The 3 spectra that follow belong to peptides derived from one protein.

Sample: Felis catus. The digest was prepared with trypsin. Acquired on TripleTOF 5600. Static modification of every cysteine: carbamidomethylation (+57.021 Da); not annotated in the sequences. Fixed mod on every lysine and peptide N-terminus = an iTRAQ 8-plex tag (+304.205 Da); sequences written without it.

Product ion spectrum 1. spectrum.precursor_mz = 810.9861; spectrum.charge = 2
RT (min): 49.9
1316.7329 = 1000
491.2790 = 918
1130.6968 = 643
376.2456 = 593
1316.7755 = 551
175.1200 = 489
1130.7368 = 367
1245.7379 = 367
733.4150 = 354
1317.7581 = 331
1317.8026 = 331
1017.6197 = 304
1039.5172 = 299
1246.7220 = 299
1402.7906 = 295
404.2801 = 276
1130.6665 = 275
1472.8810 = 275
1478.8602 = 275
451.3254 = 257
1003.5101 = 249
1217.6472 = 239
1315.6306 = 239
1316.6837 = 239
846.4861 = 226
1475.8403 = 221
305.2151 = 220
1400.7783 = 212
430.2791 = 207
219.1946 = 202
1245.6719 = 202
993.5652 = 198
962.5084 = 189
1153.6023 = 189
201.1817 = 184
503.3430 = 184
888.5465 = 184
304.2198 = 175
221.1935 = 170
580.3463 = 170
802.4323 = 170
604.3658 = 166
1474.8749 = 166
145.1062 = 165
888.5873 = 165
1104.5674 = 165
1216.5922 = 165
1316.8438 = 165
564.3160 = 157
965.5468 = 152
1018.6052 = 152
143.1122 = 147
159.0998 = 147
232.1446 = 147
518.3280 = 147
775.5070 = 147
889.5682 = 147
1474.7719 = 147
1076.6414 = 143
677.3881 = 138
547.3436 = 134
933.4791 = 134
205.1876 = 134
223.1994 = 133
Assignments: 175.12: y1, 232.14: y2, 430.28: y4, 888.59: y8, 1017.62: y9, 1130.70: y10, 1245.74: y11, 376.25: b1, 491.28: b2, 604.37: b3, 733.42: b4, 846.49: b5, 993.57: b6, 305.22: whole tag
First choice: ADIEIFVVVVGR (prob. 0.99)

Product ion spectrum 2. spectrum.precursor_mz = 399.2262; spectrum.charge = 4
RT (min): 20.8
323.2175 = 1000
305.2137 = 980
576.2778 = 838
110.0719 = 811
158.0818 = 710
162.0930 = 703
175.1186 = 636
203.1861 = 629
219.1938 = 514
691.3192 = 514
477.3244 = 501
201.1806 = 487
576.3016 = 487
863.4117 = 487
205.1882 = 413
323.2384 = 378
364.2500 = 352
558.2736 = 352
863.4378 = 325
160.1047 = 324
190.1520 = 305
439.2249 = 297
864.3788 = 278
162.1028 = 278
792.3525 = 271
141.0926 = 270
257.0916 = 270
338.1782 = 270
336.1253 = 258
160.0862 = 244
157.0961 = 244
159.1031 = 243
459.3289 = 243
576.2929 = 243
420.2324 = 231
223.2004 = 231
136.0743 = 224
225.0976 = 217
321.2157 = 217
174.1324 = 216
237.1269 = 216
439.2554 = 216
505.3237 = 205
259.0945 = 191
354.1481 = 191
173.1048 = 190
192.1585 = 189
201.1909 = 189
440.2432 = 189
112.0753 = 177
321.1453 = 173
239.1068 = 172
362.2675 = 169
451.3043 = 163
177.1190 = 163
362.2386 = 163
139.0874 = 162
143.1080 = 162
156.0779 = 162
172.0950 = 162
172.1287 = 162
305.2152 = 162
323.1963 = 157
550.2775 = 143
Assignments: 175.12: y1, 338.18: y2, 439.22: y3, 576.29: y4, 691.32: y5, 792.35: y6, 863.41: y7, 505.32: b2, 558.27: y4-H2O, 477.32: a2, 110.07: imm H, 136.07: imm Y
First choice: LSIIATDHTYR (prob. 0.99)

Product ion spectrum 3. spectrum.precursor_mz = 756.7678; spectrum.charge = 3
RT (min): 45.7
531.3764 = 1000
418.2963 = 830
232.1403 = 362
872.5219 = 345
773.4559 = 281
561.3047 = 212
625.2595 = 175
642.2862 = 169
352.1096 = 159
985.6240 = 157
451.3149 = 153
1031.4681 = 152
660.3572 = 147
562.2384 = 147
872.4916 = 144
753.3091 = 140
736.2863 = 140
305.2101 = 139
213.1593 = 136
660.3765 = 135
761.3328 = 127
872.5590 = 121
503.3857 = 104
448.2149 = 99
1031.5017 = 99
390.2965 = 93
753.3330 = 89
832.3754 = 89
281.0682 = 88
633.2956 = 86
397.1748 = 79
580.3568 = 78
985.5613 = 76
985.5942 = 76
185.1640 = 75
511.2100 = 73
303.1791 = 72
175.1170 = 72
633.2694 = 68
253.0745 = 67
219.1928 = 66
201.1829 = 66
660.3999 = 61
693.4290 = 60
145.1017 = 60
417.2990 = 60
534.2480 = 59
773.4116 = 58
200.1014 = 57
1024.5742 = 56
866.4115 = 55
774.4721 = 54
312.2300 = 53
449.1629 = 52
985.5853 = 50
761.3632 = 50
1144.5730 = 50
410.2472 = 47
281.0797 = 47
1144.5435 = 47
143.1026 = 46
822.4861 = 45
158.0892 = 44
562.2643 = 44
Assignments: 175.12: y1, 232.14: y2, 448.21: y4, 561.30: y5, 660.38: y6, 773.46: y7, 872.52: y8, 985.59: y9, 418.30: b1, 531.38: b2, 1024.57: b7-NH3, 390.30: a1, 503.39: a2, 185.16: int(IV-CO), 213.16: int(IV), 312.23: int(VLV), 397.17: int(PPSD), 625.26: int(PPSDNN), 305.21: whole tag
First choice: LLPPSDNNQIVLVITDGR (prob. 0.99)

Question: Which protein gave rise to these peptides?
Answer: VWFA domain-containing protein (COL6A1, A0ABI8AFY4).

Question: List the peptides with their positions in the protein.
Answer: LSIIATDHTYR (200-210), LLPPSDNNQIVLVITDGR (714-731), ADIEIFVVVVGR (964-975).

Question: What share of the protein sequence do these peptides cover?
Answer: The sequence coverage is 41 of 1027 residues, equal to 4%.